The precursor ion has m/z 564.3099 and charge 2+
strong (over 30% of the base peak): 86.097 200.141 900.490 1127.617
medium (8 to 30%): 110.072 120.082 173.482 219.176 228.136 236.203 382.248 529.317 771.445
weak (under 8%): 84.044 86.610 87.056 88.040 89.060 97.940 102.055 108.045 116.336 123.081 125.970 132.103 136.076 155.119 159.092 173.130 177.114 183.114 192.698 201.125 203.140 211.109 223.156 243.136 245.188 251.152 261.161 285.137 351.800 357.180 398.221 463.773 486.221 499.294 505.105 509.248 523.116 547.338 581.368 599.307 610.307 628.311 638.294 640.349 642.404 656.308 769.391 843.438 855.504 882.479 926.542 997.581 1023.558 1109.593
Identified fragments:
  1127.617 p
  900.490 y(7)
  86.097 L/I immonium
  200.141 a(2)
  771.445 y(6)
  228.136 b(2)
  110.072 H immonium
  529.317 y(4)
  382.248 y(3)
  120.082 F immonium
  132.103 y(1)
  285.137 internal FH
  251.152 internal HL
  642.404 y(5)
  882.479 y(7)-H2O
  398.221 internal LFH
  599.307 b(5)
  223.156 internal HL-CO
  486.221 b(4)
  357.180 b(3)
  261.161 internal LF
  87.056 a(1)
  211.109 b(2)-NH3
  102.055 E immonium
  84.044 E-H2O immonium
  243.136 internal LE
  245.188 y(2)
Peptide call: NLEELFHLL (almost certain)
Explained intensity: 68%
Observed mass: 1126.605 Da
Stretches of unproven order: N1-L2

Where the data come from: Organism: Homo sapiens. Conditions of this sample: run type: fraction series; strain: SK-N-MC expressing HLA-A*02:01; material: cells; health: Ewing sarcoma; treatment: untreated; extract: HLA class I peptides (bb7.2 immunoprecipitation); fraction: 4. The analysis was done without digesting the sample with a protease. The mass spectrometer used for acquisition was Orbitrap Fusion.